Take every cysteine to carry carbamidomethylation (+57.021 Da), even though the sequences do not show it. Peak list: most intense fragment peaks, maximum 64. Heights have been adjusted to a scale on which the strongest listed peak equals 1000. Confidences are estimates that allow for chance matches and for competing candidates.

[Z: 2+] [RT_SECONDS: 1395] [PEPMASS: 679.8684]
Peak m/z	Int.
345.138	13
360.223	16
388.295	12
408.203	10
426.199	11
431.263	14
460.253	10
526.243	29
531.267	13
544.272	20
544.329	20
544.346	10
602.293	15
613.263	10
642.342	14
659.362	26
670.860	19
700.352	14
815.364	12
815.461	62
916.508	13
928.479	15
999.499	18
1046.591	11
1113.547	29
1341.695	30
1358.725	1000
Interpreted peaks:
360.22 y3
431.26 y4
544.35 y5
659.36 y6
815.46 y8
916.51 y9
544.27 b5
700.35 b7
408.20 b8++
928.48 b9
999.50 b10
1113.55 b11
642.34 y6-NH3
426.20 b4-NH3
670.86 precursor-H2O++
1358.73 precursor
Potential peptides:
1. KADQTGVDLANVK, high
Modified residues: none
Formula: C57H99N17O21
Error: +1.5 ppm
Cleavages seen: 7 of 12
Protein: Electron transfer flavoprotein subunit beta (CCNA_00764, A0A0H3C4K0)
Residues: 20-32
Organism: Caulobacter vibrioides
Neutral mass: 1357.722 Da
Cleavage: one end was not made by the enzyme
Order not shown by the fragments: K1-Q4, G6-V7, V12-K13

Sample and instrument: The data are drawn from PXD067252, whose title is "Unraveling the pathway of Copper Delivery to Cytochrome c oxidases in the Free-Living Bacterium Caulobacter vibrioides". Organism of origin: Caulobacter vibrioides NA1000. Sample details: strain: NA1000; material: whole cells. The enzyme used for digestion was trypsin. The measurements were made on timsTOF Pro.